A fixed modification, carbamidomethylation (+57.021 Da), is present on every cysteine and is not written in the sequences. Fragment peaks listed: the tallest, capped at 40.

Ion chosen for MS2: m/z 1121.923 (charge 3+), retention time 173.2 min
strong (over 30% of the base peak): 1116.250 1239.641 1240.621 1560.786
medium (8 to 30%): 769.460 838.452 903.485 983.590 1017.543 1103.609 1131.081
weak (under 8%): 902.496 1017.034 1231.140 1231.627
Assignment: VNKVTEGRPHVVDMIKNDEVSLIINTTEGR (60%)
Precursor neutral mass: 3362.747 Da
Identified fragments: 1240.621 -> y_22^2+, 1116.250 -> parent-NH3^3+, 1560.786 -> y_14, 1103.609 -> y_10, 838.452 -> b_15^2+, 903.485 -> y_8, 1131.081 -> b_20^2+, 1017.543 -> b_18^2+ isotope, 902.496 -> b_16^2+, 1017.034 -> b_18^2+, 1231.140 -> b_22^2+, 1231.627 -> y_22-H2O^2+

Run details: Derived from Pseudomonas putida KT2440. Sample conditions: strain: PaW85 (KT2440 isogenic); material: whole cells; genotype: truA deletion; medium: M9 glucose + casamino acids; time: mid-log phase. Proteolysis was carried out with trypsin. The instrument used was LTQ Orbitrap XL.